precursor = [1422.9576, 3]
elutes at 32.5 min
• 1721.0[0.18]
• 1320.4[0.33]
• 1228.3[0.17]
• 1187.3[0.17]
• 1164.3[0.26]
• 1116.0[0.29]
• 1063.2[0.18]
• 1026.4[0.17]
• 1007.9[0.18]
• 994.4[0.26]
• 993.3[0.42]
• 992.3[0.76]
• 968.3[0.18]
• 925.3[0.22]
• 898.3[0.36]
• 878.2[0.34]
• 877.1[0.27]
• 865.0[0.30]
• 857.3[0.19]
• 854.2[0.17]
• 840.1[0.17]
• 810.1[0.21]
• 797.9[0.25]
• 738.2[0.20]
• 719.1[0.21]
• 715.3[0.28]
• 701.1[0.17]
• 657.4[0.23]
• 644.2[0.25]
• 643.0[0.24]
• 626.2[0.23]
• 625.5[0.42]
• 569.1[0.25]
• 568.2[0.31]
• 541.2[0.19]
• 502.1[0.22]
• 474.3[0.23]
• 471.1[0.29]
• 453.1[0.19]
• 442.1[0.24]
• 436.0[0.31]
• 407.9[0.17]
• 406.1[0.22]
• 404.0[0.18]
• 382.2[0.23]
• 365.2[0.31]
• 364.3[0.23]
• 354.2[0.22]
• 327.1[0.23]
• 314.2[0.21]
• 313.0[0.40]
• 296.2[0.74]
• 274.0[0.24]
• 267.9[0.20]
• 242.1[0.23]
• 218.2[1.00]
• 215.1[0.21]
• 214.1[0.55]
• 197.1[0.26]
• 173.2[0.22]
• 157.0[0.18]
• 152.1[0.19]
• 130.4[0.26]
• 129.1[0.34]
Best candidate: QLASADGPSALMEC[Carbamidomethyl]SVC[Carbamidomethyl]YEIAHPDC[Carbamidomethyl]ALSQLDGTEDAADAK
Confidence: probable
PTMs: carbamidomethylation on C14, carbamidomethylation on C17 and carbamidomethylation on C25; Backbone bonds with an ion: 12 of 39; Measured neutral mass: 4265.851 Da
Assigned peaks:
• 1721.0[0.18] (y31^2+)
• 1320.4[0.33] (y13)
• 1228.3[0.17] (?)
• 1187.3[0.17] (b22-NH3^2+ or b22-H2O^2+)
• 1164.3[0.26] (y22^2+)
• 1116.0[0.29] (?)
• 1063.2[0.18] (?)
• 1026.4[0.17] (?)
• 1007.9[0.18] (?)
• 994.4[0.26] (?)
• 993.3[0.42] (y10 iso1)
• 992.3[0.76] (y10)
• 968.3[0.18] (?)
• 925.3[0.22] (?)
• 898.3[0.36] (b10)
• 878.2[0.34] (?)
• 877.1[0.27] (y9)
• 865.0[0.30] (?)
• 857.3[0.19] (?)
• 854.2[0.17] (?)
• 840.1[0.17] (?)
• 810.1[0.21] (?)
• 797.9[0.25] (?)
• 738.2[0.20] (?)
• 719.1[0.21] (y7)
• 715.3[0.28] (?)
• 701.1[0.17] (?)
• 657.4[0.23] (?)
• 644.2[0.25] (?)
• 643.0[0.24] (?)
• 626.2[0.23] (b7-NH3)
• 625.5[0.42] (?)
• 569.1[0.25] (?)
• 568.2[0.31] (b6-H2O)
• 541.2[0.19] (?)
• 502.1[0.22] (?)
• 474.3[0.23] (?)
• 471.1[0.29] (b5)
• 453.1[0.19] (b5-H2O)
• 442.1[0.24] (?)
• 436.0[0.31] (?)
• 407.9[0.17] (?)
• 406.1[0.22] (?)
• 404.0[0.18] (y4)
• 382.2[0.23] (b4-H2O)
• 365.2[0.31] (?)
• 364.3[0.23] (?)
• 354.2[0.22] (?)
• 327.1[0.23] (?)
• 314.2[0.21] (?)
• 313.0[0.40] (b3)
• 296.2[0.74] (?)
• 274.0[0.24] (?)
• 267.9[0.20] (?)
• 242.1[0.23] (b2)
• 218.2[1.00] (y2)
• 215.1[0.21] (?)
• 214.1[0.55] (a2)
• 197.1[0.26] (?)
• 173.2[0.22] (?)
• 157.0[0.18] (b3^2+)
• 152.1[0.19] (?)
• 130.4[0.26] (?)
• 129.1[0.34] (y1-H2O)

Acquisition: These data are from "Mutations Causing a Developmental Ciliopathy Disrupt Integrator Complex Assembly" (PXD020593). Species listed for the study: Drosophila melanogaster and Homo sapiens. Protease used: trypsin. Run on Orbitrap Fusion. Fragment masses are of low resolution, good to about 0.5 m/z.